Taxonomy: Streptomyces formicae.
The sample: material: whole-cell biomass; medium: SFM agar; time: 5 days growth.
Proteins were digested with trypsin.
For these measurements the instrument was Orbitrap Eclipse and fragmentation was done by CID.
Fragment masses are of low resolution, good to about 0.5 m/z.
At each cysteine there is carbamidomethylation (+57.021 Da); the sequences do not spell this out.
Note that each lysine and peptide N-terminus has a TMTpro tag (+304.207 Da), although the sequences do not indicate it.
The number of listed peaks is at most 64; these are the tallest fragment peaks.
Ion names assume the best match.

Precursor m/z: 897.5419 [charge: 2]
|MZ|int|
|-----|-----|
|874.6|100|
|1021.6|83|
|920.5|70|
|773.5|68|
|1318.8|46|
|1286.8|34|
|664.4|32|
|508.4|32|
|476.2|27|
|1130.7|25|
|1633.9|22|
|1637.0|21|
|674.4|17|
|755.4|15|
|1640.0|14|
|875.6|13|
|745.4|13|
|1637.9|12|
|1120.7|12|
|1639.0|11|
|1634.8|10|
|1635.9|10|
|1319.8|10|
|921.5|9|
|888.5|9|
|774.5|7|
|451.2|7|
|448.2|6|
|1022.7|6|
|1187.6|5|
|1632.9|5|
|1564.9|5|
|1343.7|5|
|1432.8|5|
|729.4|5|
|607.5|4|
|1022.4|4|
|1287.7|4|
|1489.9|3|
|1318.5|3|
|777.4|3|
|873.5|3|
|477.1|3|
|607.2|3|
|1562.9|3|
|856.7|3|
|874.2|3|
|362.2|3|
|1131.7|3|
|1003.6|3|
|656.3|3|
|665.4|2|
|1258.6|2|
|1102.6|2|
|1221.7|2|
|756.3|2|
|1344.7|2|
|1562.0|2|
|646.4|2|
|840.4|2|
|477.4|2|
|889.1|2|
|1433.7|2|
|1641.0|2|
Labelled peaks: [(451.2, "y1"), (508.4, "y2"), (607.5, "y3"), (664.4, "y4"), (874.6, "y6"), (1021.6, "y7"), (1120.7, "y8"), (1221.7, "y9"), (1318.8, "y10"), (1432.8, "y11"), (362.2, "b1"), (476.2, "b2"), (674.4, "b4"), (773.5, "b5"), (920.5, "b6"), (1130.7, "b8"), (1187.6, "b9"), (1286.8, "b10"), (1343.7, "b11"), (856.7, "y6-H2O"), (1003.6, "y7-H2O"), (656.3, "b4-H2O"), (755.4, "b5-H2O"), (448.2, "a2"), (745.4, "a5"), (888.5, "prec-H2O^2"), (477.1, "b2+i"), (665.4, "y4+i"), (774.5, "b5+i"), (875.6, "y6+i"), (921.5, "b6+i"), (1131.7, "b8+i"), (1287.7, "b10+i"), (1319.8, "y10+i"), (1344.7, "b11+i"), (1433.7, "y11+i")]
What it could be:
  GNPTVFPIGVGK (firm, 99%)
Precursor error: -0.2 ppm | Observed mass: 1793.069 Da | Order taken from the database: P7-I8